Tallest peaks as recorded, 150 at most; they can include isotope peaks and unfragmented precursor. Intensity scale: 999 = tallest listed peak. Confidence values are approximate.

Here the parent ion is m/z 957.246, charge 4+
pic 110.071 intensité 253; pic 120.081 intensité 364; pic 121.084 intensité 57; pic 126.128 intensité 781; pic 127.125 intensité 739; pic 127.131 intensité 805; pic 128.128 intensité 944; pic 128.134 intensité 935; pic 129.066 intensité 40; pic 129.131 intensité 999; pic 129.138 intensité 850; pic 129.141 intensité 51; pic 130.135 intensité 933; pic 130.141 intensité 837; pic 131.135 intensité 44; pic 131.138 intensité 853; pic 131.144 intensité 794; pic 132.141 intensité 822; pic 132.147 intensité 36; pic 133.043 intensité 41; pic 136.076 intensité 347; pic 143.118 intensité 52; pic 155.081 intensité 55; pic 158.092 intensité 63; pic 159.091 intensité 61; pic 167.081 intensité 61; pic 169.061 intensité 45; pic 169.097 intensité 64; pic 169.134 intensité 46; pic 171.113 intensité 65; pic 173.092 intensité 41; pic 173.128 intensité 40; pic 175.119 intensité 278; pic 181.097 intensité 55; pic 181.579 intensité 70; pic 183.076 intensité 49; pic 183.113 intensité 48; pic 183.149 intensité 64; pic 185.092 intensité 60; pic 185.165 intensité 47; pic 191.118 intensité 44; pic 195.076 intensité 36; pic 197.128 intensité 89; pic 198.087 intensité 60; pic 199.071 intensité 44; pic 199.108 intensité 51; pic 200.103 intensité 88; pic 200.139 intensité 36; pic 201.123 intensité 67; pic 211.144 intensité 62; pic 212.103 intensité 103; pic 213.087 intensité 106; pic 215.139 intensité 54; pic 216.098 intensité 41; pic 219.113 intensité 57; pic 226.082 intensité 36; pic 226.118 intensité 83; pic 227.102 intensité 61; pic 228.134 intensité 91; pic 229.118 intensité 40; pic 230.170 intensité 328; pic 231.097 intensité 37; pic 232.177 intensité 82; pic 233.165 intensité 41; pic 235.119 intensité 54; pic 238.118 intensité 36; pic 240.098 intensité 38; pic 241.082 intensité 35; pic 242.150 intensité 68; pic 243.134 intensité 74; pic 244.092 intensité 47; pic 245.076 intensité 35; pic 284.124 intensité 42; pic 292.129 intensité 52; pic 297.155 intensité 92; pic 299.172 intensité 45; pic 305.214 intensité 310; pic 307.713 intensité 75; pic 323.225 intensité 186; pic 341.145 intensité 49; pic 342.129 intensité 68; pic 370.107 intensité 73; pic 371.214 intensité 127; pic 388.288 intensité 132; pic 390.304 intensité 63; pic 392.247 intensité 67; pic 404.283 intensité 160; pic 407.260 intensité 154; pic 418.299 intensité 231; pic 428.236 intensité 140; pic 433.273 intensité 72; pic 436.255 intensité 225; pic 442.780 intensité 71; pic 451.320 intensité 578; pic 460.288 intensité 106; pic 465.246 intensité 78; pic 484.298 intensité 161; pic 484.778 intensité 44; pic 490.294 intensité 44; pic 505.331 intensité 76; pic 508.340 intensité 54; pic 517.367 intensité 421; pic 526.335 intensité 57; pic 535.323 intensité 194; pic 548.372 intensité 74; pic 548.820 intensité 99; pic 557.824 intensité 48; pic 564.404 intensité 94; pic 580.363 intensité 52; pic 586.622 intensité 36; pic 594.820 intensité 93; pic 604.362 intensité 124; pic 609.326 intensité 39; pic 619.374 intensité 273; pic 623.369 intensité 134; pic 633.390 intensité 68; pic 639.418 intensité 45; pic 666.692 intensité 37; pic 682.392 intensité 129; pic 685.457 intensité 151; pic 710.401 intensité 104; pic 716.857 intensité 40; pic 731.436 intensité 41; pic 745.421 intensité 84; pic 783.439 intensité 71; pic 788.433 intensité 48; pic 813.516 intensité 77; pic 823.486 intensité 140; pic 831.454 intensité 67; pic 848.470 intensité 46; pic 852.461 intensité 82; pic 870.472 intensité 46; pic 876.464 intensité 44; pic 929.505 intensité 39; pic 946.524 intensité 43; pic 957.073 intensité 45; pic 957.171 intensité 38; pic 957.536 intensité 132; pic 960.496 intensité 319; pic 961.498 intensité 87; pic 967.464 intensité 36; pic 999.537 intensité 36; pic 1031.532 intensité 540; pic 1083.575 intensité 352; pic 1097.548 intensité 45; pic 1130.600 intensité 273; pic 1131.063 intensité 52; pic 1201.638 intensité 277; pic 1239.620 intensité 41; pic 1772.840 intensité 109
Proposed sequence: (+304.21)-VLPAQATEYAFAFIQVPQDEDARTDAVDSVVR, probability 90%
Elemental formula: C164[13C]7H266N42[15N]2O55
Theoretical neutral mass: 3824.9546 Da
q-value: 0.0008
From protein: Staphylococcal nuclease domain-containing protein 1 (Snd1, Q78PY7)
Residues: 788-819
Protein's organism: Mus musculus
Peak labels: y1 = 175.119, y4 = 460.288, y7 = 745.421, y11++ = 594.820, y13++ = 716.857, y16 = 1772.840, y22++ = 1239.620, b1 = 404.283, b2 = 517.367, b4 = 685.457, b5 = 813.516, y1-NH3 = 158.092, Imm-F = 120.081, Imm-Y = 136.076, tag ion = 305.214, tag reporter = 126.128, tag reporter = 127.125, tag reporter = 127.131, tag reporter = 128.128, tag reporter = 128.134, tag reporter = 129.131, tag reporter = 129.138, tag reporter = 129.141, tag reporter = 130.135, tag reporter = 130.141, tag reporter = 131.135, tag reporter = 131.138, tag reporter = 131.144, tag reporter = 132.141, tag reporter = 132.147, Imm-F isotope = 121.084

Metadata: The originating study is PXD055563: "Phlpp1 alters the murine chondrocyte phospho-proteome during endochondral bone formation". The material is from Mus musculus. Conditions of this sample: material: chondrocytes; extract: total protein (unenriched); fraction: 07. Cleaved with trypsin. The instrument in this experiment was Orbitrap Fusion Lumos.